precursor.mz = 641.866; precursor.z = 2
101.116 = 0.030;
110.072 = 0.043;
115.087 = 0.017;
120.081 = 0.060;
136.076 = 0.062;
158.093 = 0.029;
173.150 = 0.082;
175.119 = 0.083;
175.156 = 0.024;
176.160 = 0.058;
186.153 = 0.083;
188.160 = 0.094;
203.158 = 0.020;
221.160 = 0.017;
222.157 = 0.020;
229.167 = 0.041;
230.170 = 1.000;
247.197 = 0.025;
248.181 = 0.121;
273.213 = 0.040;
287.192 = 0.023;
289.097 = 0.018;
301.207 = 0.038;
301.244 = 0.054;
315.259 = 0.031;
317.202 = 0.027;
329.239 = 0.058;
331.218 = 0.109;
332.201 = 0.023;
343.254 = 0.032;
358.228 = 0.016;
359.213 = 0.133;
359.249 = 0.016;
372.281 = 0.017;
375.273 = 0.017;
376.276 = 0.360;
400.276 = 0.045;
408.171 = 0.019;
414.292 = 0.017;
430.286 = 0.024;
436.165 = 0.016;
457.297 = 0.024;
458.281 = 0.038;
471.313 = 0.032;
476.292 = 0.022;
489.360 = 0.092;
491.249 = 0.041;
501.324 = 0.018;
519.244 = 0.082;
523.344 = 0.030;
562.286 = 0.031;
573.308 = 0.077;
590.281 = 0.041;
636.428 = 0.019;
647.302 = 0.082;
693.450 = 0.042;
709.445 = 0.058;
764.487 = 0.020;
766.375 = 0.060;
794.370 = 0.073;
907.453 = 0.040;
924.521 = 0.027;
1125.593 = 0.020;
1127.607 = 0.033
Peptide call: (+229.16)-EC(+57.02)AGFIK(+229.16)
Assignment confidence: 99%
Not ruled out: nothing close
Chemical formula: C52[13C]8H97N11[15N]2O15S; Monoisotopic mass: 1281.7157 Da; Share of listed intensity explained: 58%; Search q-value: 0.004; Neutral mass: 1281.717 Da; Specificity: one end was not made by the enzyme
Assignments:
120.081  immonium F
230.170  intact tag
289.097  internal C(+57.02)AG
331.218  a1+
359.213  b1+
359.249  y1-NH3+
376.276  y1+
436.165  internal C(+57.02)AGF
489.360  y2+
491.249  a2+
519.244  b2+
562.286  a3+
590.281  b3+
636.428  y3+
647.302  b4+
693.450  y4+
764.487  y5+
766.375  a5+
794.370  b5+
907.453  b6+
924.521  y6+

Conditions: The analysed material came from Emiliania huxleyi. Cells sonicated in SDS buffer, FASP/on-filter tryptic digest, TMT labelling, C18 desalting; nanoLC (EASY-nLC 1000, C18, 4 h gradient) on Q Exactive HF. Proteolytic enzyme: trypsin. Mass spectrometer: Q Exactive HF. Fragmentation method: HCD.